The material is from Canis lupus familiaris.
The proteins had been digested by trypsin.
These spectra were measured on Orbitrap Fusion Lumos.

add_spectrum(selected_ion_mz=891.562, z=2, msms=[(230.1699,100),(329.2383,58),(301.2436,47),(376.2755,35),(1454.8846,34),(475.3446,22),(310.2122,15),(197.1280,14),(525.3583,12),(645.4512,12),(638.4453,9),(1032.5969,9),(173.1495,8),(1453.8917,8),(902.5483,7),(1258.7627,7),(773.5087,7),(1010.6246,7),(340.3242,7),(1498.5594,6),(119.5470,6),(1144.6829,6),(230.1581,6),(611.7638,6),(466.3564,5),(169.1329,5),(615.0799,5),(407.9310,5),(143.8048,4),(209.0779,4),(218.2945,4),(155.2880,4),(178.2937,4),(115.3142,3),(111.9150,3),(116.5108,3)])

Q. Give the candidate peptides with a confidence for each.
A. (tmt)-VPVLLEEQGIVK(tmt) (confidence 99%)

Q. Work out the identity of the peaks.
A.
y1	376.2755
y2	475.3446
y4	645.4512
y5	773.5087
y6	902.5483
y8	1144.6829
y11	1453.8917
b1	329.2383
b3	525.3583
b4	638.4453
a1	301.2436
int. PV-CO	169.1329
int. PV	197.1280
int. PVL	310.2122
cleaved tag	230.1699

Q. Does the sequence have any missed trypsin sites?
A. None.